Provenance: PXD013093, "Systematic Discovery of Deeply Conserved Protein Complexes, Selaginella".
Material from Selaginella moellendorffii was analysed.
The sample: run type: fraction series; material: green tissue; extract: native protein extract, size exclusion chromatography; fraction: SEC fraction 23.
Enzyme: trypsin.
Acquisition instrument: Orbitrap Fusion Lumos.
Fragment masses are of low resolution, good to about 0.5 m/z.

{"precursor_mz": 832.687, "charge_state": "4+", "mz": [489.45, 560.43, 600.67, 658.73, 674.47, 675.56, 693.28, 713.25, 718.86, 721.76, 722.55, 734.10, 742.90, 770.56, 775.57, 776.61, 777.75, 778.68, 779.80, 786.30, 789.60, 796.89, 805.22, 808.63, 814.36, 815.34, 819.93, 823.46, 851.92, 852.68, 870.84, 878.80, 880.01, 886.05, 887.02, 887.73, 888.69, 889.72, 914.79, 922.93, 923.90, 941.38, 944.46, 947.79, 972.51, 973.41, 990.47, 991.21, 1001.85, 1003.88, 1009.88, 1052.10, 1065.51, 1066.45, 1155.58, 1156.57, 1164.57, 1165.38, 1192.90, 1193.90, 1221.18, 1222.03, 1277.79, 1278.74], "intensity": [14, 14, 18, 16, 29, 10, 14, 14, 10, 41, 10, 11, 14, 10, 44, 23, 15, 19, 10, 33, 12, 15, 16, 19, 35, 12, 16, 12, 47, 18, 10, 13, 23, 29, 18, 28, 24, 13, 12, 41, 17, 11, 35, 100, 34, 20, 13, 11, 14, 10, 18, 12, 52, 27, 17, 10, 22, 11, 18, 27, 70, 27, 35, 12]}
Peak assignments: 489.45: y4, 560.43: y5, 674.47: y6, 775.57: y7, 600.67: y11^2, 721.76: y14^2, 786.30: y15^2, 851.92: y16^2, 922.93: y18^2, 778.68: b16^2, 944.46: b19^2, 1065.51: b22^2, 1164.57: b24^2, 814.36: b17^2 or b25^3, 675.56: y6 M+1, 776.61: y7 M+1
Peptide candidates:
- EKVVGIDLGTTNSAVAAMEGGKPTIITNAEGQR | confident, 99%
Mods: none; Elemental formula: C140H239N41O50S; Calculated mass: 3326.7140 Da; Explained intensity: 34%; Termini: one end was not made by the enzyme; Order not fixed by the main ion series: E1-V15, G20-K22, P23-T24, E30-R33